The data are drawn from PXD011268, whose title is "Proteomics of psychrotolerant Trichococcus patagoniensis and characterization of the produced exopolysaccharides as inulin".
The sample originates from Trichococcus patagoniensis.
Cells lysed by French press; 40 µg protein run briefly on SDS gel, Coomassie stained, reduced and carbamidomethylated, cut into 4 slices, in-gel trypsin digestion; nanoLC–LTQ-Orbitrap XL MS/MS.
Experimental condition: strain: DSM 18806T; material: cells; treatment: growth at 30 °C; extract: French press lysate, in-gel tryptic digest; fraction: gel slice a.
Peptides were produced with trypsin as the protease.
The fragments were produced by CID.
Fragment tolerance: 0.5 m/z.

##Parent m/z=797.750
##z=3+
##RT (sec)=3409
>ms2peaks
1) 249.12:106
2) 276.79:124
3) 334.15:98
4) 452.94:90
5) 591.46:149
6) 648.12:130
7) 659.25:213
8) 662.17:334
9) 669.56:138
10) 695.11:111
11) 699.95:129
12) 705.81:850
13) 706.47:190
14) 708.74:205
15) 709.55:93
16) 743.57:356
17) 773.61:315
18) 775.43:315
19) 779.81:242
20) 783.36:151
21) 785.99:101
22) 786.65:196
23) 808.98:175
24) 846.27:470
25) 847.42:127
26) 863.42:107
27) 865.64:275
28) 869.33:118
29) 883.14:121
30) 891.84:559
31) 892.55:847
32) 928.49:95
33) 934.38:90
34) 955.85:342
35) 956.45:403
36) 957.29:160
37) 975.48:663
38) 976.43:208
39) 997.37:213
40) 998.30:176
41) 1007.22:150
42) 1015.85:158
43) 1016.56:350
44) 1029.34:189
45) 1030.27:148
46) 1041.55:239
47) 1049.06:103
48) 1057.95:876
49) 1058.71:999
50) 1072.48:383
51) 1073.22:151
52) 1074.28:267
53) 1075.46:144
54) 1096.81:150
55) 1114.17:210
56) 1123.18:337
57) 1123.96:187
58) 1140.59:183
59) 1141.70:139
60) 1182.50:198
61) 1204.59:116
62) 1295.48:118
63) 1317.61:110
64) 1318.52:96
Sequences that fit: not identified